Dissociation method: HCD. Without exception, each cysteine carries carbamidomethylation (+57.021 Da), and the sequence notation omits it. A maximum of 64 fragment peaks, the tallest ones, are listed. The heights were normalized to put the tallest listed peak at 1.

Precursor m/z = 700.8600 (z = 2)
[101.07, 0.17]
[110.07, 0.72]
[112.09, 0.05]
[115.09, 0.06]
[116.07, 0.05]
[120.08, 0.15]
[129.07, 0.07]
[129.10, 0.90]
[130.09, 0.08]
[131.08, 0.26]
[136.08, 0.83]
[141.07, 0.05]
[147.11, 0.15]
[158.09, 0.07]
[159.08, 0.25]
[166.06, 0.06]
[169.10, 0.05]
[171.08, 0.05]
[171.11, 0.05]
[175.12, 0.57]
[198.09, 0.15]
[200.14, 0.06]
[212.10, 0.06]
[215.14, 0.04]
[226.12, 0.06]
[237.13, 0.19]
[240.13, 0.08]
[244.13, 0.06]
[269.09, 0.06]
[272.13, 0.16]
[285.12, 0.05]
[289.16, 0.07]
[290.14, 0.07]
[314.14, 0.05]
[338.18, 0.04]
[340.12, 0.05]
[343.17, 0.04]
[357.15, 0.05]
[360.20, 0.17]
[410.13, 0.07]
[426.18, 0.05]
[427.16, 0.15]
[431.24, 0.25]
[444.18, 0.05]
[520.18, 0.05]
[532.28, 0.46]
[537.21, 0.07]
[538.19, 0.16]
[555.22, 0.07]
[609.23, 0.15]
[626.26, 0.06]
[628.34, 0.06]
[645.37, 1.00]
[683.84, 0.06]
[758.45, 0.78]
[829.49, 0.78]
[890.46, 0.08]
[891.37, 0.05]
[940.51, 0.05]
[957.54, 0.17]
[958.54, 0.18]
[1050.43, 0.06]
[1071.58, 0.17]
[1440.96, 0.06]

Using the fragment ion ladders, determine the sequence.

In neutral form, the 2+ precursor at m/z 700.8600 has a mass of 1399.705 Da.

Take water plus a proton (19.018) as the start and read the y series from the C-terminus:
y1 175.12: +156.10 = R
y2 289.16: +114.04 = N
y3 360.20: +71.04 = A
y4 431.24: +71.04 = A
y5 532.28: +101.04 = T
y6 645.37: +113.09 = L/I
y7 758.45: +113.08 = L/I
y8 829.49: +71.04 = A
y9 957.54: +128.05 = Q
y10 1071.58: +114.04 = N
MH+ minus the last y ion: 329.13 = unidentified residues

b-ion series, N-terminus onward, starting at 1.007 (a proton):
b2 159.08: +158.07 = tentatively A + S, or G + T, order unknown
b ion 444.18: +285.10 = unidentified residues

Joining the ladders at b 159.08 and y 1071.58: 171.06 = tentatively G + N, order unknown

What the steps support is [158.07][171.06]NQALLTAANR; they leave the rest open. Each L may be isoleucine.

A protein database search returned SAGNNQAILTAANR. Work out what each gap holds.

158.07: SA, 158.069 by calculation
171.06: GN, 171.064 by calculation
Calculated mass 1399.717 Da; observed 1399.705 Da.

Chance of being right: 0.90
Marked peaks:
y1: 175.12
y2: 289.16
y3: 360.20
y4: 431.24
y5: 532.28
y6: 645.37
y7: 758.45
y8: 829.49
y9: 957.54
y10: 1071.58
b2: 159.08
b5: 444.18
y1-NH3: 158.09
y2-NH3: 272.13
y3-NH3: 343.17
y6-NH3: 628.34
b2-H2O: 141.07
b3-H2O: 198.09
b5-H2O: 426.18
b5-NH3: 427.16
b6-NH3: 555.22
b7-NH3: 626.26
a2: 131.08
internal AG: 129.07
internal LT: 215.14
internal TAA-H2O: 226.12
internal TAA: 244.13
internal NQA: 314.14
internal NNQ: 357.15
imm(Q): 101.07
imm(R-NH3): 112.09
y9 M+1: 958.54